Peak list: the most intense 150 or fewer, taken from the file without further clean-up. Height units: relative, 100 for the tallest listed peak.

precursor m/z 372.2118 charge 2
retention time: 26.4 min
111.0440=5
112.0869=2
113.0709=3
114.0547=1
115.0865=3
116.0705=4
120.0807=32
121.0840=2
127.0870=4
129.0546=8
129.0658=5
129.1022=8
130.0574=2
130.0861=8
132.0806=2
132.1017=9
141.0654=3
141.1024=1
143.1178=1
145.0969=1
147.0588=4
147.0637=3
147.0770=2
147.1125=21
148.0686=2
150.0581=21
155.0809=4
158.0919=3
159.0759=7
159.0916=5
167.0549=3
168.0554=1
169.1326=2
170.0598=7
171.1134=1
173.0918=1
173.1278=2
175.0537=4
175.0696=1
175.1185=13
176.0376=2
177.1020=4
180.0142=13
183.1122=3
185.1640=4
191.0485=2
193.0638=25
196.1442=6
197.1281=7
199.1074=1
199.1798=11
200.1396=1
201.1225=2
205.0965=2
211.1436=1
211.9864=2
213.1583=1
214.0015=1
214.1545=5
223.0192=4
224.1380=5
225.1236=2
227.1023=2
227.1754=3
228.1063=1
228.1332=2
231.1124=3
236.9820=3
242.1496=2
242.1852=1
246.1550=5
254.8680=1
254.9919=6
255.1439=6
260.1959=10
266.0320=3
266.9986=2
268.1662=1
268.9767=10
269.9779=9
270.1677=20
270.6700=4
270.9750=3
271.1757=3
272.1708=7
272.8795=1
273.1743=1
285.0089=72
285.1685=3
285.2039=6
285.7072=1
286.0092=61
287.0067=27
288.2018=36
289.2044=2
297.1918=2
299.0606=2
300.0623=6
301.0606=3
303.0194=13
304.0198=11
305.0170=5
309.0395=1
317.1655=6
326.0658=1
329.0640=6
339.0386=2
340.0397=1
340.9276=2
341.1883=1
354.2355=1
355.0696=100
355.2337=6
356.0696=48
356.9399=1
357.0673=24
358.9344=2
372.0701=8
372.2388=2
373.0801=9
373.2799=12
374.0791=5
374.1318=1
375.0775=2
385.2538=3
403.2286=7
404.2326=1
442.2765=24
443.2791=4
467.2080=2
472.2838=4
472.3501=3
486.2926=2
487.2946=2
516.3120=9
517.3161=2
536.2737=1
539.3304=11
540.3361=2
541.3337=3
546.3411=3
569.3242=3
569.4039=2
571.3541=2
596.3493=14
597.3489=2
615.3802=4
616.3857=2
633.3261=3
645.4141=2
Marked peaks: y(1) at 175.1185 | y(2) at 272.1708 | y(3) at 385.2538 | y(4) at 442.2765 | y(5) at 539.3304 | y(5) 2+ at 270.1677 | y(6) at 596.3493 | b(2) at 205.0965 | y(1)-NH3 at 158.0919 | y(2)-NH3 at 255.1439 | a(2) at 177.1020 | imm(R-NH3) at 112.0869 | imm(F) at 120.0807 | imm(F) M+1 at 121.0840 | y(5) 2+ M+1 at 270.6700 | y(2) M+1 at 273.1743 | y(4) M+1 at 443.2791 | y(5) M+1 at 540.3361 | y(6) M+1 at 597.3489
Likeliest peptide: FGPGLPR
Confidence: 0.90
Competing matches: none close
Modified residues: none
Elemental formula: C35H54N10O8
Monoisotopic mass: 742.4126 Da
Precursor mass error: -4.8 ppm
Explained intensity: 15%
Precursor neutral mass: 742.409 Da

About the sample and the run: The sample was digested using trypsin. MS2 spectra: HCD, acquired on Q Exactive.